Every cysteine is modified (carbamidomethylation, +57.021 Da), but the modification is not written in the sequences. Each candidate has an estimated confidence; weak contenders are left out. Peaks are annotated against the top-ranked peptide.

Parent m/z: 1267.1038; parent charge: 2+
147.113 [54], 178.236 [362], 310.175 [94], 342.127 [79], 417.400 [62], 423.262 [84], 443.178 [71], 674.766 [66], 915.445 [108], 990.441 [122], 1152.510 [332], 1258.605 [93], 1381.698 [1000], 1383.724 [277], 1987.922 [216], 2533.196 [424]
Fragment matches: y1 +K at 147.113; y2 +Y at 310.175; y3 +L at 423.262; y12 at 1381.698; b10 at 1152.510; precursor at 2533.196; internal EPD at 342.127; internal TEPD at 443.178
Putative peptide: KTSTEPDETYPGSLLNFDDLYK
Assignment confidence: 60%

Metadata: Organisms in this study: Spodoptera frugiperda and Trichoplusia ni. Sample conditions: strain: High Five; material: cells; extract: tryptic peptides, high pH reversed-phase prefractionated; method: MaxQuant Andromeda peak list, HCD FTMS. Protease: trypsin. The peak lists were processed by MaxQuant, which moves fragments of known charge to their 1+ m/z.